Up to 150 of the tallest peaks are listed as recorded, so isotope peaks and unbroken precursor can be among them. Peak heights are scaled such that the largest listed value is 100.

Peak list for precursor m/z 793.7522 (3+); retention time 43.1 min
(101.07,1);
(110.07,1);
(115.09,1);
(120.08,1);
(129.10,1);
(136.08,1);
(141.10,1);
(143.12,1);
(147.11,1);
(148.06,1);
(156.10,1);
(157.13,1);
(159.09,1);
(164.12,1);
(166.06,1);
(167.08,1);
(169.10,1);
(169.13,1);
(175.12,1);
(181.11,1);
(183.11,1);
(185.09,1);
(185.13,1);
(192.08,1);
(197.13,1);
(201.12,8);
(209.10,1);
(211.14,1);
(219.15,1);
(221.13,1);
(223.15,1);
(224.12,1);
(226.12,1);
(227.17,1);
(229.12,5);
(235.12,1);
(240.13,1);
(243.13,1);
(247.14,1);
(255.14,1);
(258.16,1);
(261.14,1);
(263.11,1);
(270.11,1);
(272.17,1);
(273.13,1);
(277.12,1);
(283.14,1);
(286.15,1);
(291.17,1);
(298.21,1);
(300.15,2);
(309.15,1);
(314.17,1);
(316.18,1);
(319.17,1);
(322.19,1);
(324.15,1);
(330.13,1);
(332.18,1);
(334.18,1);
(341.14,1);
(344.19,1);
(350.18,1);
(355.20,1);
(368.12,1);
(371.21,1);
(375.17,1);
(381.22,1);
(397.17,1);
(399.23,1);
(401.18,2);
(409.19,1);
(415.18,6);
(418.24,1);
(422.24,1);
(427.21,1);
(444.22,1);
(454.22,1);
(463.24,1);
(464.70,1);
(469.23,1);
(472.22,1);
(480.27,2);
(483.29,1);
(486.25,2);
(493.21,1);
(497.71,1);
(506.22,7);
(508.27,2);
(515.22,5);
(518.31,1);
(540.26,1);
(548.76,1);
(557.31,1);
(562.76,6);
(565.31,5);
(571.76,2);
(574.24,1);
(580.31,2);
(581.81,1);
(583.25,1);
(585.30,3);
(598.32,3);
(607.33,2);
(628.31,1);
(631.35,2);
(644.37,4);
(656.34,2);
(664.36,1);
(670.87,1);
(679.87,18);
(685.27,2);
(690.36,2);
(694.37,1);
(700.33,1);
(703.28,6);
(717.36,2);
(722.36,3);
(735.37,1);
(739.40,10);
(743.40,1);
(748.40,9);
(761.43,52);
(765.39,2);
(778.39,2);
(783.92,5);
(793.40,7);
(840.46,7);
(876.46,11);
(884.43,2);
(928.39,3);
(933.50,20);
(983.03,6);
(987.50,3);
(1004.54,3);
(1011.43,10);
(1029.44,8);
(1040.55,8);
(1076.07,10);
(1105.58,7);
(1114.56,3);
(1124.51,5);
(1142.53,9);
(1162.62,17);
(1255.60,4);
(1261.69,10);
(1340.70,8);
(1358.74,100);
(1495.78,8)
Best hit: DLADVWLAHPVGTKDPVFVSGR (prob. 0.99)
PTMs: none
Elemental formula: C109H167N29O31
Calculated monoisotopic mass: 2378.2383 Da
Share of listed intensity explained: 70%
Backbone bonds with an ion: 17 of 21
Order not shown by the fragments: D1-L2, G12-T13, P16-V17, S20-G21
Assigned peaks:
imm. H: 110.07
imm. F: 120.08
internal LA-28: 157.13
imm. W: 159.09
internal PV-28: 169.13
y1: 175.12
internal AH-28: 181.11
internal LA: 185.13
internal PV: 197.13
a2: 201.12
internal AH: 209.10
internal VF-28: 219.15
b2: 229.12
internal HP: 235.12
internal VF: 247.14
b3: 300.15
y3: 319.17
internal LAH: 322.19
internal HPV: 334.18
internal PVF: 344.19
internal WLA: 371.21
y7^2+: 381.22
b4-18: 397.17
b4: 415.18
y4: 418.24
internal ADVW: 472.22
internal PVGTK: 483.29
internal WLAH: 508.27
y5: 565.31
y11^2+: 581.81
internal PVGTKD: 598.32
y12^2+: 631.35
y13-18^2+: 670.87
y13^2+: 679.87
b6: 700.33
y14-18^2+: 739.40
b14-18^2+: 743.40
y14^2+: 748.40
y7: 761.43
y15^2+: 783.92
y16^2+: 840.46
y8: 876.46
y17^2+: 933.50
y18^2+: 983.03
y9: 1004.54
y19^2+: 1040.55
y20^2+: 1076.07
y11: 1162.62
y12: 1261.69
y13: 1358.74
y14: 1495.78

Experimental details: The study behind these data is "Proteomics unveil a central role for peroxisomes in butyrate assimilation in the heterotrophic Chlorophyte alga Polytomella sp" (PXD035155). This one is from Polytomella sp. SAG 198.80. Experimental condition: strain: SAG 198.80; material: cells; medium: HBP medium with butyrate (1 gC/L); time: exponential growth phase. The peptides result from digestion with trypsin. Acquisition was done on Q Exactive HF.